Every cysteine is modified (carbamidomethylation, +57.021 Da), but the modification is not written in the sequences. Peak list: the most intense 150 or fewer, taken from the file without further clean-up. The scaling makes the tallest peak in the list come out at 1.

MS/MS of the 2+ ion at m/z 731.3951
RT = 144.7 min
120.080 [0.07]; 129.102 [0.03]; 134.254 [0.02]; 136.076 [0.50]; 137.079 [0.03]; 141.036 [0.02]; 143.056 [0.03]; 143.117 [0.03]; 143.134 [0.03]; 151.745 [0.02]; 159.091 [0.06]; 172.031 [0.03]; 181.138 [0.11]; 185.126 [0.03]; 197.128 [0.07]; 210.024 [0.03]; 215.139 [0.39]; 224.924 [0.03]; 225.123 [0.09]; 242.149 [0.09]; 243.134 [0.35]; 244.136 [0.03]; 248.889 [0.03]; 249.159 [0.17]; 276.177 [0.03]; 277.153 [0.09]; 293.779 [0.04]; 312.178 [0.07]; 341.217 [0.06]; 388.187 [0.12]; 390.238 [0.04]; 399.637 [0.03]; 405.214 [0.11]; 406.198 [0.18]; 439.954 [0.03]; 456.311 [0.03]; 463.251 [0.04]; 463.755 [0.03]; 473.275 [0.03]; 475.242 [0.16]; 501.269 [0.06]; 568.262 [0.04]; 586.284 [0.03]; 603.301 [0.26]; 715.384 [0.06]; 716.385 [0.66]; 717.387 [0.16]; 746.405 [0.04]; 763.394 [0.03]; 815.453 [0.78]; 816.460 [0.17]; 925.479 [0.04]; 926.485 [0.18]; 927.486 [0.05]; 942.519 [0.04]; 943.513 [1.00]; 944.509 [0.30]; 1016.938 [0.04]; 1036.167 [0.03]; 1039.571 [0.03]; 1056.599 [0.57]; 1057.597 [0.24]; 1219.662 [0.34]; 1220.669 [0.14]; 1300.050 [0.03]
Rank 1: ELYLQVIQYMR(+6)
Probability: 99%
Modified residues: a heavy SILAC label on R11; Elemental formula: C61[13C]6H106N16O18S; Precursor error: -2.5 ppm; Bond coverage: 9 of 10; Neutral mass: 1460.776 Da
Peak assignments: Imm-Y at 136.076 | Imm-Y isotope at 137.079 | y1 at 181.138 | a2 at 215.139 | b2-H2O at 225.123 | internal-LQ at 242.149 | b2 at 243.134 | b2 isotope at 244.136 | internal-LY-CO at 249.159 | internal-LY at 277.153 | y2 at 312.178 | internal-LQV at 341.217 | b3-H2O at 388.187 | internal-LYL at 390.238 | internal-YLQ at 405.214 | b3 at 406.198 | y3 at 475.242 | b4-H2O at 501.269 | y4 at 603.301 | y5 at 716.385 | y5 isotope at 717.387 | b6 at 746.405 | y6 at 815.453 | y6 isotope at 816.460 | y7-NH3 at 926.485 | y7-NH3 isotope at 927.486 | y7 at 943.513 | y7 isotope at 944.509 | y8-NH3 at 1039.571 | y8 at 1056.599 | y8 isotope at 1057.597 | y9 at 1219.662 | y9 isotope at 1220.669

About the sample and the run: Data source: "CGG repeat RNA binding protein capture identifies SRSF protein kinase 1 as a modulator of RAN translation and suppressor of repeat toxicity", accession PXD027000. The sample was taken from Homo sapiens. The study captures proteins bound to CGG repeat RNA inside cells to find regulators of repeat-associated non-AUG (RAN) translation in FXTAS. HEK293T cells were SILAC-labelled, with light cells expressing a PP7-tagged AUG-nLuc control RNA, medium cells a CGG100 repeat RNA and heavy cells a GGGGCC70 repeat RNA. Tagged RNAs were pulled down via FLAG-tagged PP7 coat protein under basal conditions or after thapsigargin-induced stress, in two independent experiments. Experimental condition: strain: HEK293T; material: cells; extract: FLAG pull-down of PP7-tagged RNA. The enzyme used for digestion was trypsin. Acquired on Orbitrap Fusion with HCD.